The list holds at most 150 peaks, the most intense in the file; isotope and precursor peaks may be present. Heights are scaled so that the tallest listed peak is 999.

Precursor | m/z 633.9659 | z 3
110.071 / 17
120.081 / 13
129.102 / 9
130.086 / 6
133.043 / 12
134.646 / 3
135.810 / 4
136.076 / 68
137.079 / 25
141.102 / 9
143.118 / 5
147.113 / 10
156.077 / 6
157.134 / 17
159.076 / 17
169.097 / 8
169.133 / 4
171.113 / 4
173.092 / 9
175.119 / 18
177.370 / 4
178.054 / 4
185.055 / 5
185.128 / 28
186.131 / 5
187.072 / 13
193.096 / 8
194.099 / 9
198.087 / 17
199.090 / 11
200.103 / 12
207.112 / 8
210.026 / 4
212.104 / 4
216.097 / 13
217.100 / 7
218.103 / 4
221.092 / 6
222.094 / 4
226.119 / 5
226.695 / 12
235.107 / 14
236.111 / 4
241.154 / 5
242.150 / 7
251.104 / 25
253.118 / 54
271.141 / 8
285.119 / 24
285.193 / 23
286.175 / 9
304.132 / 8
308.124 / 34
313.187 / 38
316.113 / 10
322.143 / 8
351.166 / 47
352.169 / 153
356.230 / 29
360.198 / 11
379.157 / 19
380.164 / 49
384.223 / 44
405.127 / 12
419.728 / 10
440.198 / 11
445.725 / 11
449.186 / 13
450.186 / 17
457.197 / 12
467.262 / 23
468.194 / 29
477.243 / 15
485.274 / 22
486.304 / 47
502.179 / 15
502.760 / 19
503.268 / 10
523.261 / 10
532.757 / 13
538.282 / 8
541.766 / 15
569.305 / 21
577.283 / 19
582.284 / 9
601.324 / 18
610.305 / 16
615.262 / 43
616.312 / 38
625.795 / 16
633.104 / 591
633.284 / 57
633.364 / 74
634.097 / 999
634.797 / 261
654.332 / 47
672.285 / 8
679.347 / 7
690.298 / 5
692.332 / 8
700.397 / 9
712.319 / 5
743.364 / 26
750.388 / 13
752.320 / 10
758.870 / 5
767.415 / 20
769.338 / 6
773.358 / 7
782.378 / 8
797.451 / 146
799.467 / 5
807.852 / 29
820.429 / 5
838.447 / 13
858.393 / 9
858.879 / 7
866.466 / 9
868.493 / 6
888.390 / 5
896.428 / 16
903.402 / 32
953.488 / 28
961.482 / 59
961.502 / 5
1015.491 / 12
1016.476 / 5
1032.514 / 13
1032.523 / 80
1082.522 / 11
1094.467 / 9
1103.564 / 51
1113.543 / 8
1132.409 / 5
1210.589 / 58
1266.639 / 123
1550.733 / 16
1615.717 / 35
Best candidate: LATPC[Carbamidomethyl]M[Oxidation]PPLC[Carbamidomethyl]SSPTSHK
Reliability: probable, 90%
Lower-ranked matches: none in contention
PTMs: carbamidomethylation on C5, oxidation on M6 and carbamidomethylation on C10 | Formula: C79H130N22O26S3 | Calculated monoisotopic mass: 1898.8689 Da | Precursor mass error: +3.7 ppm | Intensity explained: 7% | Bond coverage: 9 of 16 | Protein match: E3 ubiquitin-protein ligase HERC2 (HERC2, O95714) | Protein positions: 403-419 | Taxon: Homo sapiens | Observed mass: 1898.876 Da | Stretches of unproven order: L1-A2, P4-M6, P13-H16
Peak labels:
mz,ion
110.071,immonium H
129.102,y1-H2O
130.086,y1-NH3
133.043,immonium C(cam)
147.113,y1
157.134,a2
185.128,b2
186.131,b2+i
286.175,b3
569.305,y5
672.285,b6-H2O
690.298,b6
743.364,y7
769.338,b7-H2O
807.852,y14²⁺
858.393,y15²⁺
903.402,y8
1016.476,y9
1113.543,y10
1210.589,y11

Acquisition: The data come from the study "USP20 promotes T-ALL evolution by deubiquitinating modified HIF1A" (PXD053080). The sample material stems from Homo sapiens. Experimental condition: material: cell lysate immunoprecipitate; genotype: USP20-Flag overexpression; treatment: anti-Flag (USP20-Flag) pull-down. Protein digestion was performed with trypsin. The mass spectrometer was Orbitrap Exploris 480. Processing: isotope clusters collapsed and converted to charge 1; other peaks left as measured.